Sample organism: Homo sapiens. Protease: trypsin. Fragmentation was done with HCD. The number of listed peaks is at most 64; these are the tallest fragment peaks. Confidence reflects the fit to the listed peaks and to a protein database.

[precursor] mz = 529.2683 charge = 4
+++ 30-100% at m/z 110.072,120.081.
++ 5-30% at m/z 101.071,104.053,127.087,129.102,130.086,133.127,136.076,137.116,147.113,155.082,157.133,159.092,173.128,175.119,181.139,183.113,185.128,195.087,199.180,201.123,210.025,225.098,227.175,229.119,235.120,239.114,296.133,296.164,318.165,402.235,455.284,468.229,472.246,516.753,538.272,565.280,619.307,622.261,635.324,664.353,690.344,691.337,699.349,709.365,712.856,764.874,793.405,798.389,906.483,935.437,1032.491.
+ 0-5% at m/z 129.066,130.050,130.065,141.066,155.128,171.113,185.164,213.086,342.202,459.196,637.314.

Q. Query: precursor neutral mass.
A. 2113.044 Da = 4 × (m/z − 1.00728).

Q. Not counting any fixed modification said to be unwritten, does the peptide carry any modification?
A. No, none to report.

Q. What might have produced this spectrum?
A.
1) DKLDFAPPTPPHYPPHER, 0.99

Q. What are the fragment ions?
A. {"y1": 175.119, "y4": 538.272, "y5": 635.324, "y5²⁺": 318.165, "y6": 798.389, "y7": 935.437, "y7²⁺": 468.229, "y8": 1032.491, "y8²⁺": 516.753, "y9²⁺": 565.280, "y12²⁺": 712.856, "b5": 619.307, "b6": 690.344, "int(LD-CO)": 201.123, "int(LD)": 229.119, "int(PH)": 235.120, "imm H": 110.072, "imm F": 120.081, "imm Y": 136.076}